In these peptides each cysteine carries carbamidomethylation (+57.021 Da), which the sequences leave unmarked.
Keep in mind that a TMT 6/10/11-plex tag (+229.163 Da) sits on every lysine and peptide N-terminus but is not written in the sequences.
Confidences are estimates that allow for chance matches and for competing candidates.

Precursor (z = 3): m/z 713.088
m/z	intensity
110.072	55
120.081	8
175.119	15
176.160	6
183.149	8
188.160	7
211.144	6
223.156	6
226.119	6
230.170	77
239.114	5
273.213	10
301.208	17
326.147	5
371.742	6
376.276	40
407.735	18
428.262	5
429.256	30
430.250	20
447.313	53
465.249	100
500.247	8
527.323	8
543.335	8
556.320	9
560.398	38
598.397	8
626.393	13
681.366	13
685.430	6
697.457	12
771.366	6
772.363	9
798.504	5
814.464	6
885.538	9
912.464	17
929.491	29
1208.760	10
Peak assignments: [(376.28, "y1"), (447.31, "y2"), (560.40, "y3"), (697.46, "y4"), (798.50, "y5"), (885.54, "y6"), (1208.76, "y9"), (301.21, "b1"), (430.25, "b2"), (543.34, "b3"), (814.46, "b5"), (407.74, "b5++"), (929.49, "b6"), (465.25, "b6++"), (912.46, "b6-NH3"), (273.21, "a1"), (183.15, "int(PI-CO)"), (211.14, "int(PI)"), (239.11, "int(TH)"), (326.15, "int(STH)"), (500.25, "int(LRDD)"), (110.07, "imm. H"), (230.17, "intact tag")]
Putative peptide: AELRDDPIISTHLAK
Confidence: 99%
Modified residues: only the fixed ones | Molecular formula: C89[13C]8H163N23[15N]2O28 | Protein's organism: Mus musculus | Observed mass: 2136.242 Da

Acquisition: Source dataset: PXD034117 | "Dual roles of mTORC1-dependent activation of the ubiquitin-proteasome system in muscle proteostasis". Taxon: Mus musculus. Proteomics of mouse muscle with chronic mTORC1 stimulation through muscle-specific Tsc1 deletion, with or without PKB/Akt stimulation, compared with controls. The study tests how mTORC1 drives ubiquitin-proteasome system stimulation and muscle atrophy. The sample: material: skeletal muscle. The sample was digested using trypsin. The peptides were measured on Q Exactive HF.